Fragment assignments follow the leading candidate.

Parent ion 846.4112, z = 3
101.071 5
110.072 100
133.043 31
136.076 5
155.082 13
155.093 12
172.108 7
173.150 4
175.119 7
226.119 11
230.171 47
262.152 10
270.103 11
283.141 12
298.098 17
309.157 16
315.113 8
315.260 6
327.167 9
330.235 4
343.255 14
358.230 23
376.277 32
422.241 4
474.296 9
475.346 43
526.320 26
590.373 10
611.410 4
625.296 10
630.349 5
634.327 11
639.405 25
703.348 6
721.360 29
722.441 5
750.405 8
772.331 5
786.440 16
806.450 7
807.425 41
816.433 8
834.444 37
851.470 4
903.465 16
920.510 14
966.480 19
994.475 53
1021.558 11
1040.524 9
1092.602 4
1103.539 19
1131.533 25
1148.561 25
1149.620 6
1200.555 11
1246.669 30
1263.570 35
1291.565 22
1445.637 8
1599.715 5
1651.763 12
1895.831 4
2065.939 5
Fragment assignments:
Imm-H 110.072
Imm-C(cam) 133.043
internal PG 155.082
internal PGA 226.119
cleaved tag 230.171
internal C(cam)H-CO 270.103
internal C(cam)H 298.098
internal C(cam)PG 315.113
a1 315.260
internal PGAT 327.167
b1 343.255
y1 376.277
b2 474.296
y2 475.346
y3 590.373
b3 634.327
b4-H2O 703.348
b4 721.360
y4 750.405
a5 806.450
y5 807.425
b5-H2O 816.433
b5 834.444
y6 920.510
a6 966.480
b6 994.475
y7 1021.558
y8 1092.602
a7 1103.539
b7 1131.533
y9 1149.620
y10 1246.669
a8 1263.570
b8 1291.565
b10 1445.637
b12-H2O 1599.715
Putative peptide: (tmt)-LMC(cam)SLC(cam)HC(cam)PGATIGC(cam)DVK(tmt) (confidence 0.99)
PTMs: a TMT 6/10/11-plex tag on the N-terminus, carbamidomethylation on C3, carbamidomethylation on C6, carbamidomethylation on C8, carbamidomethylation on C15 and a TMT 6/10/11-plex tag on K18
Bonds covered: 17 of 17
Protein's organism: Homo sapiens
Measured neutral mass: 2536.212 Da
Residues whose order the peaks leave open: none

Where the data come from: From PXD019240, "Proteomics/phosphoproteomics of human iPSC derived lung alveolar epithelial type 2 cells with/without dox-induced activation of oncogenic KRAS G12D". Origin (species): Homo sapiens. Sample details: strain: iPSC line with NKX2-1 GFP and SFTPC tdTomato reporters; material: iPSC-derived alveolar epithelial type 2 cells; genotype: doxycycline-inducible KRAS G12D in AAVS1; extract: whole proteome; tmt mix: doxycycline vs vehicle. The protein sample was treated with trypsin for digestion. The data come from Q Exactive HF-X. Where isotope peaks gave a fragment's charge, it was converted to its singly charged m/z.